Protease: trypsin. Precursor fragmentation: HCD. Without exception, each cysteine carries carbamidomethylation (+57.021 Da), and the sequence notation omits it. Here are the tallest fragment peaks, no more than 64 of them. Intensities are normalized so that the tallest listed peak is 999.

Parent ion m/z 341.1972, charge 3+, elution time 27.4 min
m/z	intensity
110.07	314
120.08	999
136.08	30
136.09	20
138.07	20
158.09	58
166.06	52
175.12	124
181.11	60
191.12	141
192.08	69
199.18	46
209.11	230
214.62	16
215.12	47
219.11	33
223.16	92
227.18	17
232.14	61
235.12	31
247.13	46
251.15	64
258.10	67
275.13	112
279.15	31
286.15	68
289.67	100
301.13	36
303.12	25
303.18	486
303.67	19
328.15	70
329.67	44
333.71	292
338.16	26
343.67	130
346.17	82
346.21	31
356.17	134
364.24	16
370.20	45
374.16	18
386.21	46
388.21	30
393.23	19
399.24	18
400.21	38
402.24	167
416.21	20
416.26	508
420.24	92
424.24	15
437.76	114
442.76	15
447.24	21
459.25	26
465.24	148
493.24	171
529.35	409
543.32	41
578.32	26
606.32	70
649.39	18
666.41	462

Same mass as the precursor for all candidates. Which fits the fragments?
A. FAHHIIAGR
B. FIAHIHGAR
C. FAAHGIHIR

A (FAHHIIAGR). Number of matched b and y ions: 15 for A, 4 for B and 5 for C.

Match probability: 0.99
What each peak is:
imm(F)	120.08
y4	416.26
y3	303.18
y6	666.41
y5	529.35
imm(H)	110.07
y6²⁺	333.71
int(AH)	209.11
b4	493.24
y7²⁺	402.24
a4	465.24
a2	191.12
b3	356.17
y1	175.12
y8²⁺	437.76
int(HH)	275.13
int(HI-CO)	223.16
int(AHH)	346.17
b5	606.32
y3-NH3	286.15
int(HI)	251.15
y2	232.14
int(AH-CO)	181.11
y1-NH3	158.09
y2-NH3	215.12
int(HH-CO)	247.13
int(II-CO)	199.18
b2	219.11
int(HHI)	388.21
b3-H2O	338.16
a5	578.32
int(AHHI)	459.25
b5²⁺	303.67
y4-NH3	399.24
int(II)	227.18
int(HII)	364.24
b8²⁺	424.24